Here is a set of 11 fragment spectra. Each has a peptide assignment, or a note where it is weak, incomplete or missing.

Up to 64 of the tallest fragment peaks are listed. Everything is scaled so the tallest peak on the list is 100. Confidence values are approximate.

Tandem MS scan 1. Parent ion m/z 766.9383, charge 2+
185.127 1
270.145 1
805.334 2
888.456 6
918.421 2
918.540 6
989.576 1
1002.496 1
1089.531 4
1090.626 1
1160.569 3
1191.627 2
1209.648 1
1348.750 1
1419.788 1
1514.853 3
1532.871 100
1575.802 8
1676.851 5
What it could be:
1. IPLPAGYR(+10.01)EEIVR(+10.01) (confidence 90%)
Fragment matches: y1 = 185.127, y10 = 1209.648, y12 = 1419.788, b12 = 1348.750, y10-H2O = 1191.627, b9-H2O = 989.576, p = 1532.871

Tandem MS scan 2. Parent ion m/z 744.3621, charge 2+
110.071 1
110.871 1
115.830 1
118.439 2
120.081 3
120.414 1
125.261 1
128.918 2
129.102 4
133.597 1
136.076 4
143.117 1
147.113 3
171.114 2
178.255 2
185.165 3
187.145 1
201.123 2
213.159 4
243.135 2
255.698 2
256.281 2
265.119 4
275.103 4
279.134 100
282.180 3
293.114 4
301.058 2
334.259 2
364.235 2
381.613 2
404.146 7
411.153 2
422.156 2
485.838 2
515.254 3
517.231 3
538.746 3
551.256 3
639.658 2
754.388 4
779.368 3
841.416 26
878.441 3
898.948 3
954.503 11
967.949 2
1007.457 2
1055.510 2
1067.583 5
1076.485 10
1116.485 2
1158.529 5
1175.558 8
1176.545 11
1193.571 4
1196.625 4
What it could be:
1. EIM(+15.99)GSR(+10.01)TWTSQR(+10.01) (confidence 65%)
2. other (confidence 35%)
Fragment matches: y7 = 954.503, b2 = 243.135, b10 = 1175.558, b10-NH3 = 1158.529

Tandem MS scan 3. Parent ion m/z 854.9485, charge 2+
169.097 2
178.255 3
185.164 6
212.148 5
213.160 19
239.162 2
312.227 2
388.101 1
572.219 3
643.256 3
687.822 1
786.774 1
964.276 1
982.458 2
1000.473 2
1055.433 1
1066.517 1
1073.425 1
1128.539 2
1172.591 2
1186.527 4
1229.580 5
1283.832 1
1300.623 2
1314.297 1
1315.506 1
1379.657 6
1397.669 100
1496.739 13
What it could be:
1. LVHELFGNSSQVGWK(+8.01) (confidence 60%)
2. other (confidence 40%)
Fragment matches: y13 = 1496.739, b2 = 213.160, b10-H2O = 1066.517, a2 = 185.164

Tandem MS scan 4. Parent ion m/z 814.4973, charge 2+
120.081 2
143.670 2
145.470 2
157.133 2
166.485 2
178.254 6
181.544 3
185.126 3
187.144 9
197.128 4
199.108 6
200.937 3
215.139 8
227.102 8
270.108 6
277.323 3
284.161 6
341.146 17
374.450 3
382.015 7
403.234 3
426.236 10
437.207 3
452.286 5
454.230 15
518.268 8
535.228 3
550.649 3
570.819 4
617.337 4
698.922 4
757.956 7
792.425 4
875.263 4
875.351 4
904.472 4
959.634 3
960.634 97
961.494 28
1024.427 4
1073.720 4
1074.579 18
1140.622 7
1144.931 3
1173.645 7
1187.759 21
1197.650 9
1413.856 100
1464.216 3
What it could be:
1. ITPENLPQILLQLK(+8.01) (confidence 75%)
2. other (confidence 25%)
Fragment matches: y8 = 960.634, y9 = 1073.720, y10 = 1187.759, y12 = 1413.856, y13(2+) = 757.956, b2 = 215.139, y12-NH3(2+) = 698.922, b2-H2O = 197.128, a2 = 187.144, int(TP) = 199.108, int(PE) = 227.102, int(PEN) = 341.146, int(LPQI) = 452.286, int(PENL) = 454.230

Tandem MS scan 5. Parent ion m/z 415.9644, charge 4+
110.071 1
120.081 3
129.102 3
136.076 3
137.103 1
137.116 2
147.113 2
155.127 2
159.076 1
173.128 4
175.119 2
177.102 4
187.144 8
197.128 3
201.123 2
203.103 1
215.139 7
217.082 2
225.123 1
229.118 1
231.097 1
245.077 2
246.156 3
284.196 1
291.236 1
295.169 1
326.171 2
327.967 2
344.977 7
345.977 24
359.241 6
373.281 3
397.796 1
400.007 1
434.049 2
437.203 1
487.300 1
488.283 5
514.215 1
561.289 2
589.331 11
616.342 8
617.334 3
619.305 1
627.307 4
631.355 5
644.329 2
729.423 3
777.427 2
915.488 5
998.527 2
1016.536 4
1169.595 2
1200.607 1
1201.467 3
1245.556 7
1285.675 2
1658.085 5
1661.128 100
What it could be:
1. IDESSLTGESDHVK(+8.01)K(+8.01) (confidence 90%)
Fragment matches: y1 = 155.127, y2 = 291.236, y6 = 729.423, y8 = 915.488, y9 = 1016.536, b2 = 229.118, y1-H2O = 137.116, y3-NH3 = 373.281, y3-NH3(2+) = 187.144, y9-H2O = 998.527, y12-H2O = 1285.675, b5-H2O = 514.215, a2 = 201.123, imm H = 110.071

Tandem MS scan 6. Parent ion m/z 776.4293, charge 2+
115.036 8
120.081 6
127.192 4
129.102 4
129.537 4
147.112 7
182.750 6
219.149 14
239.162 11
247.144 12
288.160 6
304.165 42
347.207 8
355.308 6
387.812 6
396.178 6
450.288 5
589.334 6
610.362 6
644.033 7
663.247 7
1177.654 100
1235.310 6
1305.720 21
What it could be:
1. VFGAPEVLENLEVK(+8.01) (confidence 80%)
2. other (confidence 20%)
Fragment matches: y5 = 610.362, y10 = 1177.654, y10(2+) = 589.334, y12 = 1305.720, b2 = 247.144, b3 = 304.165, a2 = 219.149, imm F = 120.081

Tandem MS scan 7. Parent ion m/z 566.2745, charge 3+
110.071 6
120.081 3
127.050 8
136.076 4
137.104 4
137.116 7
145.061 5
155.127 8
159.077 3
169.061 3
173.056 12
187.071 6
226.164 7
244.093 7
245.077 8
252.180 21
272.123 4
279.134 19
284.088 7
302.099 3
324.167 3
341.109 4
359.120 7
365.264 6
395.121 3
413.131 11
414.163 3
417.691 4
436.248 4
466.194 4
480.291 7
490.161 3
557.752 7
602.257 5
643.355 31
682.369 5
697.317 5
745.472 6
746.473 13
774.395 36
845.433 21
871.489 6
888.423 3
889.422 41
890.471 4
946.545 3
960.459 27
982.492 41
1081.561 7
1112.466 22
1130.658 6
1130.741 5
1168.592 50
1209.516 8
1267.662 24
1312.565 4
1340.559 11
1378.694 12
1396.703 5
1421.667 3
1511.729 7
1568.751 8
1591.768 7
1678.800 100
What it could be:
1. QGDEVSVHYDPMIAK(+8.01) (confidence 99%)
Fragment matches: y1 = 155.127, y2 = 226.164, y6 = 682.369, y7 = 845.433, y8 = 982.492, y9 = 1081.561, y10 = 1168.592, y11 = 1267.662, y12 = 1396.703, y13 = 1511.729, y14 = 1568.751, y1-H2O = 137.116, y12-H2O = 1378.694, b2-NH3 = 169.061, b3-NH3 = 284.088, b4-NH3 = 413.131, b7-H2O = 697.317, b8-H2O(2+) = 417.691, b10-H2O = 1112.466, b11-H2O = 1209.516, b12-H2O = 1340.559, int(GDE) = 302.099, int(SVH) = 324.167, imm H = 110.071, imm Y = 136.076

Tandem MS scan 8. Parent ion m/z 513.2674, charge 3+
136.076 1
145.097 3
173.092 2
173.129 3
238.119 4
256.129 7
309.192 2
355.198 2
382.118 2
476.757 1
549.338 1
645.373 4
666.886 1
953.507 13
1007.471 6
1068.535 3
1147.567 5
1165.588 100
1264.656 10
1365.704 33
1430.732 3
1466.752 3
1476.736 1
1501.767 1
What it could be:
1. ATTVPDFQETR(+10.01)PR(+10.01) (confidence 99%)
Fragment matches: y4 = 549.338, y7 = 953.507, y8 = 1068.535, y9 = 1165.588, y10 = 1264.656, y11 = 1365.704, y12 = 1466.752, b2 = 173.092, y9-H2O = 1147.567, b3-H2O = 256.129, b4-H2O = 355.198, a2 = 145.097

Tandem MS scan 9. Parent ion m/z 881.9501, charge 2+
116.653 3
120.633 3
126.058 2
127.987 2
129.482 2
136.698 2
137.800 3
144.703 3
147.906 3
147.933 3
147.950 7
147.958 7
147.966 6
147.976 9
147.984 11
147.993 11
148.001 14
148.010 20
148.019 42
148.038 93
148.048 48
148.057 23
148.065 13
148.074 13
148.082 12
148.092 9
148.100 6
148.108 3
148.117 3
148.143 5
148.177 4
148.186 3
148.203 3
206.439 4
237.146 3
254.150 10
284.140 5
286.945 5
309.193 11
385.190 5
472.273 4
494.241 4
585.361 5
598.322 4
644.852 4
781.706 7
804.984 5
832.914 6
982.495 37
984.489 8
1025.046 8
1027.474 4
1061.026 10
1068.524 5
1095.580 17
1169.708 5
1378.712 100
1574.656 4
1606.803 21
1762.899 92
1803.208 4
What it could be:
1. VGPMPWLGPQTDESIK(+8.01) (confidence 85%)
2. other (confidence 15%)
Fragment matches: y9 = 982.495, y10 = 1095.580, y12 = 1378.712, y14 = 1606.803, b3 = 254.150, b4 = 385.190, p = 1762.899

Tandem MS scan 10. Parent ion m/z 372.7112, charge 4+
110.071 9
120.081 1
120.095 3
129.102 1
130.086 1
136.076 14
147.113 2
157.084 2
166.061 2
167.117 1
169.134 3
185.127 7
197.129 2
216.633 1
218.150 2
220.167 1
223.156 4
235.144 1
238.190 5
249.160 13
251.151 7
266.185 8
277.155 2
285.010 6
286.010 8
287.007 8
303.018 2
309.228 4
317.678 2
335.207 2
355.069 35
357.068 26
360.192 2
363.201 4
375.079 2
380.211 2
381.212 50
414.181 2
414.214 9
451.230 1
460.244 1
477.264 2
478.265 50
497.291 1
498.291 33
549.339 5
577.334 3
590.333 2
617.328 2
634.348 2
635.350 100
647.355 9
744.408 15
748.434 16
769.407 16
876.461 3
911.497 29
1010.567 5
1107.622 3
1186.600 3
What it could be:
1. R(+10.01)VDPVYIHLAER(+10.01) (confidence 99%)
Fragment matches: y1 = 185.127, y4 = 498.291, y5 = 635.350, y6 = 748.434, y7 = 911.497, y8 = 1010.567, y9 = 1107.622, b2 = 266.185, b3 = 381.212, b4 = 478.265, b5 = 577.334, y1-H2O = 167.117, b2-NH3 = 249.160, b3-H2O = 363.201, a2 = 238.190, a5 = 549.339, p(2+) = 744.408, int(PV-CO) = 169.134, int(PV) = 197.129, int(IH-CO) = 223.156, int(IH) = 251.151, int(YI) = 277.155, int(PVY) = 360.192, int(YIH) = 414.214, int(HLAE) = 451.230, imm H = 110.071, imm Y = 136.076

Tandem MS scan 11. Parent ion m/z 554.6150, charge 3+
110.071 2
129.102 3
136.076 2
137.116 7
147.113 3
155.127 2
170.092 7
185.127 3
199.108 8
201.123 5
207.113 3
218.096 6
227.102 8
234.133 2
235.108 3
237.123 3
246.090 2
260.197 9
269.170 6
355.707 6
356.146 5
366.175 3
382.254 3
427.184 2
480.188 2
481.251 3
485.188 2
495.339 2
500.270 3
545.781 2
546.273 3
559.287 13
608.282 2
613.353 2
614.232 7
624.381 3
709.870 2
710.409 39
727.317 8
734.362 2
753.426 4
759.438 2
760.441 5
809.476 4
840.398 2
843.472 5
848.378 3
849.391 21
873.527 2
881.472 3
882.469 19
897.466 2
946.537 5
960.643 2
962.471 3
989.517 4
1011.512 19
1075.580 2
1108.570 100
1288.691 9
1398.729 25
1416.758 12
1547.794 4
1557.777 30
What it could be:
1. NMQNVEHVPLSLDR(+10.01) (confidence 99%)
Fragment matches: y1 = 185.127, y4 = 500.270, y5 = 613.353, y6 = 710.409, y6(2+) = 355.707, y7 = 809.476, y8 = 946.537, y9 = 1075.580, y11 = 1288.691, y12 = 1416.758, y13 = 1547.794, b2 = 246.090, b7(2+) = 427.184, y12-H2O = 1398.729, a2 = 218.096, int(VEH) = 366.175, imm H = 110.071

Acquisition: Taxon: Homo sapiens. The study identifies proteins that interact with PD-1 in Jurkat T cells expressing Twin-Strep-tagged PD-1 after contact with SILAC heavy-labelled Raji B cells, expressing or lacking PD-L1, that present the superantigen SEE. Cells were analysed before stimulation and after 2 min of stimulation, in three independent replicates. Proteolysis: trypsin. MS instrument: Orbitrap Fusion Lumos. These are deconvoluted peaks, so an ion of higher charge, the precursor included, can appear at its 1+ m/z.